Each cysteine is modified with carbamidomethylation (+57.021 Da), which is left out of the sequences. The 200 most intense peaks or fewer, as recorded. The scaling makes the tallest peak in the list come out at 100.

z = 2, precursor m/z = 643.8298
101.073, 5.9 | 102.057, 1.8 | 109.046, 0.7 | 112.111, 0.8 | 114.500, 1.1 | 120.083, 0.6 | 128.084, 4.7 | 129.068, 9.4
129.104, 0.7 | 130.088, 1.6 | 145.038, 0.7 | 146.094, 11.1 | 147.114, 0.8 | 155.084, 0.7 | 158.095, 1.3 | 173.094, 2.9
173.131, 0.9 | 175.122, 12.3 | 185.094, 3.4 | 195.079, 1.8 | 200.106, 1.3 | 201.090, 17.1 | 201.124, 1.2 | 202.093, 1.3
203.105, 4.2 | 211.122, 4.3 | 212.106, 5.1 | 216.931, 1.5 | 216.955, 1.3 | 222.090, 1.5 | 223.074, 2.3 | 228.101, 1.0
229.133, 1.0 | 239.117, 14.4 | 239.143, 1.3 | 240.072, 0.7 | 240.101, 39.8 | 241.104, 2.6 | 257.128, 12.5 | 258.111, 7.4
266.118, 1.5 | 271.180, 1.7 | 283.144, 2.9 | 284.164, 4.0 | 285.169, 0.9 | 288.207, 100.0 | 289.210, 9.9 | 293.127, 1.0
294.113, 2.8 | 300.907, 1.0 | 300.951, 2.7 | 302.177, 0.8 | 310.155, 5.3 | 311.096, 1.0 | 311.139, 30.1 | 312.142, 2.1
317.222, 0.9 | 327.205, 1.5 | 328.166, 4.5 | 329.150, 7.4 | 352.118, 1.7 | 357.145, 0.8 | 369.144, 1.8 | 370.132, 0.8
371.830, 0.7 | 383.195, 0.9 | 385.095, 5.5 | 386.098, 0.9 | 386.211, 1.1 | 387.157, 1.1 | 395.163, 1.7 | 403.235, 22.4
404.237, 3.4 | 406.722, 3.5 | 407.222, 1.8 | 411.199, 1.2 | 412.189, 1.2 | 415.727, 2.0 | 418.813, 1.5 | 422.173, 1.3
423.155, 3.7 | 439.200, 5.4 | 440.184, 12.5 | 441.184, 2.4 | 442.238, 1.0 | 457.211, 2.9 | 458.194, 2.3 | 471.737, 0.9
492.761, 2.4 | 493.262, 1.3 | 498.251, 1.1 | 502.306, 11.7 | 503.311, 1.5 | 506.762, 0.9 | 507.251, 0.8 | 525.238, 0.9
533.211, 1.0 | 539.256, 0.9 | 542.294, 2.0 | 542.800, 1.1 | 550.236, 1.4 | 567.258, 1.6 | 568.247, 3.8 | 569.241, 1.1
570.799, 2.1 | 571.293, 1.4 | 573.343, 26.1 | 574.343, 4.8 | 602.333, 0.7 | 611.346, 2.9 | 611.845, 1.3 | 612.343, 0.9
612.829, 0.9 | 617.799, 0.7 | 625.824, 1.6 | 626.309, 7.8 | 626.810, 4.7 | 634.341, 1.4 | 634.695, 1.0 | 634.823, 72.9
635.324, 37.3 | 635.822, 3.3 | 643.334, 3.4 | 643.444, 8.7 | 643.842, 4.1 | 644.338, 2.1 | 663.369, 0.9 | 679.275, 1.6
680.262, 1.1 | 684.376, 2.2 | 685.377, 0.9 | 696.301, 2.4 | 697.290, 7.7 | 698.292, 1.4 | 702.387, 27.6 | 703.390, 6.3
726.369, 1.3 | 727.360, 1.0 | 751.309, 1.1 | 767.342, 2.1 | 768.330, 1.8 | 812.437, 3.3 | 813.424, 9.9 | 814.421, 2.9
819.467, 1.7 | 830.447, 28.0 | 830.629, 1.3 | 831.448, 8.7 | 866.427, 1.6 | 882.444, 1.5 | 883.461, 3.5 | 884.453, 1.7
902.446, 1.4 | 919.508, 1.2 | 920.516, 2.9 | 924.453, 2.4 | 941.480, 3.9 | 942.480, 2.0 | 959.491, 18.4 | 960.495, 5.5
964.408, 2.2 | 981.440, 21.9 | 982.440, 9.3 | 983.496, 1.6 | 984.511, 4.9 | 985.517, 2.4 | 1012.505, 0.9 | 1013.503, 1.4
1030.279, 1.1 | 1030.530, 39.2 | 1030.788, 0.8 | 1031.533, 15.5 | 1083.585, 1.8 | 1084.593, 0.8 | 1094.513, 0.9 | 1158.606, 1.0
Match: QQAEQEAVDIR
Conf.: secure, 99%
Molecular formula: C52H87N17O21; Share of listed intensity explained: 78%; Bond coverage: 9 of 10; From protein: Translation initiation factor IF-2 (infB, A0AAW9JZQ6); Position in protein: 693-703; Precursor neutral mass: 1285.645 Da
Marked peaks: 101.073 a(1), 102.057 imm(E), 158.095 y(1)-NH3, 173.094 internal-AE-CO, 175.122 y(1), 200.106 internal-QA, 201.090 internal-AE, 202.093 internal-AE M+1, 229.133 a(2), 239.117 b(2)-H2O, 240.101 b(2)-NH3, 241.104 b(2)-NH3 M+1, 257.128 b(2), 258.111 internal-EQ, 271.180 y(2)-NH3, 288.207 y(2), 289.210 y(2) M+1, 310.155 b(3)-H2O, 311.139 b(3)-NH3, 312.142 b(3)-NH3 M+1, 328.166 b(3), 329.150 internal-QAE, 369.144 internal-EQE-H2O, 386.211 y(3)-NH3, 387.157 internal-EQE, 403.235 y(3), 404.237 y(3) M+1, 406.722 y(7)-H2O^2+, 407.222 y(7)-H2O^2+ M+1, 415.727 y(7)^2+, 439.200 b(4)-H2O, 440.184 b(4)-NH3, 441.184 b(4)-NH3 M+1, 457.211 b(4), 458.194 internal-AEQE, 471.737 y(8)-NH3^2+, 502.306 y(4), 503.311 y(4) M+1, 506.762 y(9)-H2O^2+, 507.251 y(9)-NH3^2+, 567.258 b(5)-H2O, 568.247 b(5)-NH3, 570.799 y(10)-H2O^2+, 573.343 y(5), 574.343 y(5) M+1, 634.823 p-H2O^2+, 635.324 p-H2O^2+ M+1, 635.822 p-H2O^2+ M+2, 684.376 y(6)-H2O, 685.377 y(6)-H2O M+1, 696.301 b(6)-H2O, 697.290 b(6)-NH3, 698.292 b(6)-NH3 M+1, 702.387 y(6), 703.390 y(6) M+1, 767.342 b(7)-H2O, 768.330 b(7)-NH3, 812.437 y(7)-H2O, 813.424 y(7)-NH3, 814.421 y(7)-NH3 M+1, 830.447 y(7), 831.448 y(7) M+1, 941.480 y(8)-H2O, 942.480 y(8)-H2O M+1, 959.491 y(8), 960.495 y(8) M+1, 981.440 b(9)-H2O, 982.440 b(9)-H2O M+1, 1013.503 y(9)-NH3, 1030.530 y(9), 1031.533 y(9) M+1

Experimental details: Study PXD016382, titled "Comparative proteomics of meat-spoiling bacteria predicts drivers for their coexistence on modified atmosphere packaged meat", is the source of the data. Sample details: material: bacterial cells; medium: meat simulation medium; time: exponential growth phase. Digestion: trypsin. MS/MS on Q Exactive HF-X, fragmentation by HCD.